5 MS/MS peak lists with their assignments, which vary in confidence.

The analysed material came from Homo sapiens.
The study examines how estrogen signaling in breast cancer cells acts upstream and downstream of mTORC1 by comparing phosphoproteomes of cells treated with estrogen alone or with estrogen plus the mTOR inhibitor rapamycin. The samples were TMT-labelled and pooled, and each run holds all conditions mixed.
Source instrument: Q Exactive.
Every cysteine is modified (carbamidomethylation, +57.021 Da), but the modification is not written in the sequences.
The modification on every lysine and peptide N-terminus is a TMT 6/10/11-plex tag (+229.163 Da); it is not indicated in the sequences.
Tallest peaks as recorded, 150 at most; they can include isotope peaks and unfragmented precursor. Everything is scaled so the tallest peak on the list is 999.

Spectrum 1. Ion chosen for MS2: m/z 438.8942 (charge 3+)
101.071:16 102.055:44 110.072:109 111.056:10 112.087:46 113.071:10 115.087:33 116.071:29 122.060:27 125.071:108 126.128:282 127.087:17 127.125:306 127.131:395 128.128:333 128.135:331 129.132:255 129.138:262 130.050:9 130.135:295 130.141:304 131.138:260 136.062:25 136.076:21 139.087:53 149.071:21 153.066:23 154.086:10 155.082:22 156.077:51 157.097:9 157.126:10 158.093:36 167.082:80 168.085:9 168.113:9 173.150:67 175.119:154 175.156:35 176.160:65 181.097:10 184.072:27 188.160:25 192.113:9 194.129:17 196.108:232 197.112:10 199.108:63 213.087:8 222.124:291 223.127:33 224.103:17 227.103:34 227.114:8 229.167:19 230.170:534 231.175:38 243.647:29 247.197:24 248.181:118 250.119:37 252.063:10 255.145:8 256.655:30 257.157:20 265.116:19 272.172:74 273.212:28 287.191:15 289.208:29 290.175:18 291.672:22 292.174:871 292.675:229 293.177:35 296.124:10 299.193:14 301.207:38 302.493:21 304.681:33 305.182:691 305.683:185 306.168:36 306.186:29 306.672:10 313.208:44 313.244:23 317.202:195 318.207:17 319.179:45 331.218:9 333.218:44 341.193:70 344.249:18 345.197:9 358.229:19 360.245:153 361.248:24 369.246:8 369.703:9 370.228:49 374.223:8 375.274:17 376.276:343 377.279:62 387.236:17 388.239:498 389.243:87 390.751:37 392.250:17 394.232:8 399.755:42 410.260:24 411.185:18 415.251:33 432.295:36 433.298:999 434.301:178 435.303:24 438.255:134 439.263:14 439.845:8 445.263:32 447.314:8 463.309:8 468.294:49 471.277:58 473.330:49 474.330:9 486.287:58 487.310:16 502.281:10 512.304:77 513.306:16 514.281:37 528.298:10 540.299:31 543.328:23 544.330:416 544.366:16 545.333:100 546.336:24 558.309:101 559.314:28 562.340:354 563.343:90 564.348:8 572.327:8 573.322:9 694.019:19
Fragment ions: {"376.276": "y1 +K", "433.298": "y2 +G", "562.340": "y3 +E", "317.202": "b1 +S", "388.239": "b2 +A", "544.330": "y3-H2O", "370.228": "b2-H2O", "471.277": "b3-H2O", "558.309": "b4-H3PO4", "289.208": "a1", "360.245": "a2", "102.055": "imm. E", "230.170": "intact tag", "126.128": "reporter", "127.125": "reporter", "127.131": "reporter", "128.128": "reporter", "128.135": "reporter", "129.132": "reporter", "129.138": "reporter", "130.135": "reporter", "130.141": "reporter", "131.138": "reporter", "231.175": "intact tag iso1", "318.207": "b1 iso1", "361.248": "a2 iso1", "377.279": "y1 iso1", "389.243": "b2 iso1", "434.301": "y2 iso1", "435.303": "y2 iso2", "545.333": "y3-H2O iso1", "546.336": "y3-H2O iso2", "559.314": "b4-H3PO4 iso1", "563.343": "y3 iso1", "564.348": "y3 iso2"}
Proposed sequence: SATS[Phospho]PEGK
Match probability: 0.85
Lower-ranked matches: SAT[Phospho]SPEGK 0.10

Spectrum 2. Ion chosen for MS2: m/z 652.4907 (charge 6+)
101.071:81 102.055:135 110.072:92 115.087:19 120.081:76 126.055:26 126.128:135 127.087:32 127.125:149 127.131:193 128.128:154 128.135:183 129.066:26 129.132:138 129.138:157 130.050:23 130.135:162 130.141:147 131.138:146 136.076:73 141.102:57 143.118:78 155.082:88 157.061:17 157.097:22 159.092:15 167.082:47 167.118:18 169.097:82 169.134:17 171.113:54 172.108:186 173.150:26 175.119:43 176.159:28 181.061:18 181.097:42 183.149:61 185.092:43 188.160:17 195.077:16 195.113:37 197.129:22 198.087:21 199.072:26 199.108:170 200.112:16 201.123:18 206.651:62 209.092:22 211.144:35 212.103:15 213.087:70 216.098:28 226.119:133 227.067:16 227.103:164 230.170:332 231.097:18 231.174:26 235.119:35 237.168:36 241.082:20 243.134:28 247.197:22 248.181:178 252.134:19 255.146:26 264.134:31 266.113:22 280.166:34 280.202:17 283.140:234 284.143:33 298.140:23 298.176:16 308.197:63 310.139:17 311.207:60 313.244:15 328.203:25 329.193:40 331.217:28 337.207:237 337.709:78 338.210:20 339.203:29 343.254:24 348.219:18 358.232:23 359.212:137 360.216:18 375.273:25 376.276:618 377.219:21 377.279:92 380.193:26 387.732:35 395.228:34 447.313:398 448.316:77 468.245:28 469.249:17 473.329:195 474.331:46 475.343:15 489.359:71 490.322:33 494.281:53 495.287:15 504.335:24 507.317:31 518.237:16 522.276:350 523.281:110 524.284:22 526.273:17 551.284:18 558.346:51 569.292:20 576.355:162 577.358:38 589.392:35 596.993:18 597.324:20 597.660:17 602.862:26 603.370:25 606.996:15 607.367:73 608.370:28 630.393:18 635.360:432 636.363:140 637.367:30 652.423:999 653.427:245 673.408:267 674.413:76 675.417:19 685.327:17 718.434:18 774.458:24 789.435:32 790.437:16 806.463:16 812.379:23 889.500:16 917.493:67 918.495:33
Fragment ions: none
Proposed sequence: no reliable match

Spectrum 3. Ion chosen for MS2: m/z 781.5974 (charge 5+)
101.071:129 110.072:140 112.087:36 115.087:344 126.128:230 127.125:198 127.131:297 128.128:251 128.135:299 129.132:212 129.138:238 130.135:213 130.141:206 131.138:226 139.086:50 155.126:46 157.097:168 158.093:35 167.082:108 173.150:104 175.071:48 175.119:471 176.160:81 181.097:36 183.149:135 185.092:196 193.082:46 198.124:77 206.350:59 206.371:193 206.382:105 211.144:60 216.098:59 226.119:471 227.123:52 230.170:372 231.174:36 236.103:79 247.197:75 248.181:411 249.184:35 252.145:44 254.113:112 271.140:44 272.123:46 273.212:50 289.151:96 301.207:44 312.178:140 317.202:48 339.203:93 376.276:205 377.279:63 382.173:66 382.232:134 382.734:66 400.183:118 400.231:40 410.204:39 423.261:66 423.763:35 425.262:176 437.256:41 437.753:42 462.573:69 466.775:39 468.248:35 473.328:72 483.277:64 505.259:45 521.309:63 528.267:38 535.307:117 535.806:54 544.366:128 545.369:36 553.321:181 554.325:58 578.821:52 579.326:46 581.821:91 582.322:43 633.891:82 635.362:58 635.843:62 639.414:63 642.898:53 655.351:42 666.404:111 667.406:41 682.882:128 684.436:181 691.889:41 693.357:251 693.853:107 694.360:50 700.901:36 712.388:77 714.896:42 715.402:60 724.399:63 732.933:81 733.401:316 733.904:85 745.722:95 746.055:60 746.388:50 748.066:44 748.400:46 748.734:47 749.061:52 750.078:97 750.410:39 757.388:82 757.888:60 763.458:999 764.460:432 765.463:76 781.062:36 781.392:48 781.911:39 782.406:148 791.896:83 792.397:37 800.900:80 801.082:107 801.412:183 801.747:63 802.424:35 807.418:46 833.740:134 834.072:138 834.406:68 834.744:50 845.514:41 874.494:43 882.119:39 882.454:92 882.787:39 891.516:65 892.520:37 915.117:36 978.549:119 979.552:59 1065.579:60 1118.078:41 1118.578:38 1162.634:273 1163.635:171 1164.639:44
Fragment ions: {"175.119": "y1 +R", "312.178": "y2 +H", "425.262": "y3 +I", "553.321": "y4 +Q", "666.404": "y5 +L", "763.458": "y6 +P", "382.232": "y6²⁺", "891.516": "y7 +Q", "978.549": "y8 +S", "1065.579": "y9 +S", "1162.634": "y10 +P", "581.821": "y10²⁺", "845.514": "b3 +KEE", "423.261": "b3²⁺", "466.775": "b4²⁺ +S", "535.307": "b5²⁺ +H", "578.821": "b6²⁺ +S", "635.843": "b7²⁺ +N", "693.357": "b8²⁺ +D", "462.573": "b8³⁺", "757.388": "b9²⁺ +Q", "505.259": "b9³⁺", "158.093": "y1-NH3", "874.494": "y7-NH3", "437.753": "y7-NH3²⁺", "791.896": "b10-H3PO4²⁺", "1118.078": "b16-H3PO4²⁺", "254.113": "int SPS-H2O", "272.123": "int SPS", "339.203": "int PQI", "400.183": "int QPSS", "410.204": "int PSPQ", "101.071": "imm. Q", "110.072": "imm. H", "112.087": "imm. R-NH3", "230.170": "intact tag", "126.128": "reporter", "127.125": "reporter", "127.131": "reporter", "128.128": "reporter", "128.135": "reporter", "129.132": "reporter", "129.138": "reporter", "130.135": "reporter", "130.141": "reporter", "131.138": "reporter", "231.174": "intact tag iso1", "382.734": "y6²⁺ iso1", "423.763": "b3²⁺ iso1", "535.806": "b5²⁺ iso1", "554.325": "y4 iso1", "579.326": "b6²⁺ iso1", "582.322": "y10²⁺ iso1", "667.406": "y5 iso1", "693.853": "b8²⁺ iso1", "694.360": "b8²⁺ iso2", "757.888": "b9²⁺ iso1", "764.460": "y6 iso1", "765.463": "y6 iso2", "792.397": "b10-H3PO4²⁺ iso1", "892.520": "y7 iso1", "979.552": "y8 iso1", "1118.578": "b16-H3PO4²⁺ iso1", "1163.635": "y10 iso1", "1164.639": "y10 iso2"}
Proposed sequence: KEESHSNDQS[Phospho]PQIRASPSPQPSSQPLQIHR
Match probability: 0.60
Lower-ranked matches: KEESHSNDQSPQIRAS[Phospho]PSPQPSSQPLQIHR 0.30; KEESHSNDQSPQIRASPS[Phospho]PQPSSQPLQIHR 0.05

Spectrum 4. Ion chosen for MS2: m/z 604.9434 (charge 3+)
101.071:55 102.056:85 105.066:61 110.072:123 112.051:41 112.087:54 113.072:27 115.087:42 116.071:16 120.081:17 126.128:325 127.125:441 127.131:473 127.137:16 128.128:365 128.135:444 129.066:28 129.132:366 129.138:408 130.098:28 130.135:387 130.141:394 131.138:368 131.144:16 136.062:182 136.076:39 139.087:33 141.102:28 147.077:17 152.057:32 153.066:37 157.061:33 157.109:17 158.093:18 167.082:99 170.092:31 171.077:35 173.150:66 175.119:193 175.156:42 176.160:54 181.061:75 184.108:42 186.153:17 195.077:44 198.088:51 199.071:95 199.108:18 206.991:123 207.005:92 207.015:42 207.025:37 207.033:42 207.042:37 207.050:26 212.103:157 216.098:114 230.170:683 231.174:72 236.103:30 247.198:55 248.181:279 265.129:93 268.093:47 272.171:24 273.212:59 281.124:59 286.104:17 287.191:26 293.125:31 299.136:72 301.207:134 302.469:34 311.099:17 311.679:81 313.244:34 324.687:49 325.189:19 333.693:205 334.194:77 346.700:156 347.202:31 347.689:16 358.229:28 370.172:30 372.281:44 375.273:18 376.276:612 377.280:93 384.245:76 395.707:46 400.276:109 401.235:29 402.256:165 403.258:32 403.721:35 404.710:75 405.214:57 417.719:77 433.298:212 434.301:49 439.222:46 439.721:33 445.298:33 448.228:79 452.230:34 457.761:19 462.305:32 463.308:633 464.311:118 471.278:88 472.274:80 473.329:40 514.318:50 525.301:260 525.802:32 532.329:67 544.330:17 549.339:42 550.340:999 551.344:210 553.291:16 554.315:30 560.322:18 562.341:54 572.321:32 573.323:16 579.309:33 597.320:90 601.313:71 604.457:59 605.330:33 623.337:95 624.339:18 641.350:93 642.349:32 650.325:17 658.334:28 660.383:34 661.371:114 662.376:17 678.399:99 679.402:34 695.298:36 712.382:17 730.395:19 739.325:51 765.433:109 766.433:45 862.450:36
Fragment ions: {"376.276": "y1 +K", "463.308": "y2 +S", "550.340": "y3 +S", "678.399": "y4 +Q", "765.433": "y5 +S", "301.207": "b1 +A", "402.256": "b2 +T", "445.298": "y2-H2O", "532.329": "y3-H2O", "660.383": "y4-H2O", "661.371": "y4-NH3", "862.450": "y6-NH3", "384.245": "b2-H2O", "471.278": "b3-H3PO4", "572.321": "b4-H3PO4", "739.325": "b5-H3PO4", "273.212": "a1", "281.124": "int PNS-H2O", "299.136": "int PNS", "101.071": "imm. Q", "230.170": "intact tag", "126.128": "reporter", "127.125": "reporter", "127.131": "reporter", "127.137": "reporter", "128.128": "reporter", "128.135": "reporter", "129.132": "reporter", "129.138": "reporter", "130.135": "reporter", "130.141": "reporter", "131.138": "reporter", "131.144": "reporter", "231.174": "intact tag iso1", "377.280": "y1 iso1", "403.258": "b2 iso1", "464.311": "y2 iso1", "551.344": "y3 iso1", "573.323": "b4-H3PO4 iso1", "662.376": "y4-NH3 iso1", "679.402": "y4 iso1", "766.433": "y5 iso1"}
Proposed sequence: ATS[Phospho]TS[Phospho]PNSQSSK
Match probability: 0.60
Lower-ranked matches: ATST[Phospho]S[Phospho]PNSQSSK 0.30

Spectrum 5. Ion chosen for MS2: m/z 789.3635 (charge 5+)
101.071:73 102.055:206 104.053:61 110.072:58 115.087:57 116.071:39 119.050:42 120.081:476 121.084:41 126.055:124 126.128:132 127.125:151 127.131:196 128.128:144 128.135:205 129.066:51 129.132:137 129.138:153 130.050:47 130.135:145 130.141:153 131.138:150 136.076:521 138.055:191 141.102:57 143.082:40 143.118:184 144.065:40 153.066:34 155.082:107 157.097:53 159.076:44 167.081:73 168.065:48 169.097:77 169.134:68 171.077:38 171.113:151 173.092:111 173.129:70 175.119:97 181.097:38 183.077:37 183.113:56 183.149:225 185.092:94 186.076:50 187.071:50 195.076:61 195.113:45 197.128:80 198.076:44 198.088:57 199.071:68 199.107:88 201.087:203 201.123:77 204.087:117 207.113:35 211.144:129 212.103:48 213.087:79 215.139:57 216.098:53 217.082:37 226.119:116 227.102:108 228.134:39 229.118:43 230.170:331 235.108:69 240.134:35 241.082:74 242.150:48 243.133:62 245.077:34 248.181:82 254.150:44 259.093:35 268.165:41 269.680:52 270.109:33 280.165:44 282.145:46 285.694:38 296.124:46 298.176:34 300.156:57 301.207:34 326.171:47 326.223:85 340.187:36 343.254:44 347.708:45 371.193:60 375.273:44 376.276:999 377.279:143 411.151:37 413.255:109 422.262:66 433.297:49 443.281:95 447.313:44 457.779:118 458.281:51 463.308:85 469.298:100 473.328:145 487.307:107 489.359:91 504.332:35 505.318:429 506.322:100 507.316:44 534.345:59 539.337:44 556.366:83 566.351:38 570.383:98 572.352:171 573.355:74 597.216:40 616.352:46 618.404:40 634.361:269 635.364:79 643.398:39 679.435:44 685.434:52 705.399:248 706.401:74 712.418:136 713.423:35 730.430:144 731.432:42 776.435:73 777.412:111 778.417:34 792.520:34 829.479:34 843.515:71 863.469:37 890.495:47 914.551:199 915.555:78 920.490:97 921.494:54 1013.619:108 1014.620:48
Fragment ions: none
Proposed sequence: no confident match